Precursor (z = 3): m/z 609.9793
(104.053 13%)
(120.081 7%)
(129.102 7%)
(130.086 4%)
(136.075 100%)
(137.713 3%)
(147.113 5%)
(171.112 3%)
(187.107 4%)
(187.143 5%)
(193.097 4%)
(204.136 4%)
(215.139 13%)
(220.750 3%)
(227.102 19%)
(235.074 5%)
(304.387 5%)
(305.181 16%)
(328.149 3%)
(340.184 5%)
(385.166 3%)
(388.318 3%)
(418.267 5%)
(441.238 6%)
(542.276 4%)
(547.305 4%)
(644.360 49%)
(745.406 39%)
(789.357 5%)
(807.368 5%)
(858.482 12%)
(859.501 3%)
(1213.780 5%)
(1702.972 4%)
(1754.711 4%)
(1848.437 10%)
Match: VSM(+15.99)LATMGYITPEITGK
Conf.: 40%
Close rivals: VSMLATM(+15.99)GYITPEITGK, 30%; VSM(+15.99)LATMGYITPELTGK, 25%
Matched peaks, assuming the first:
104.053: immonium M
129.102: y1-H2O
130.086: y1-NH3
136.075: immonium Y
147.113: y1
187.107: b2
187.143: int IT-CO
204.136: y2
215.139: int IT
227.102: int PE
235.074: int SM(+15.99)
305.181: y3
328.149: int TPE
340.184: int PEI
418.267: y4
547.305: y5
644.360: y6
745.406: y7
789.357: b8-H2O
807.368: b8
858.482: y8

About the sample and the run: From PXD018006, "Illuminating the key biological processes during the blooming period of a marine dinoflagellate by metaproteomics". organism=Prorocentrum donghaiense. Conditions of this sample: material: cells (field phytoplankton); setting: coastal sea, dinoflagellate bloom area; extract: tryptic peptides, high-pH reversed-phase fraction. Proteolytic enzyme: trypsin. Run on Q Exactive HF, fragmented with HCD.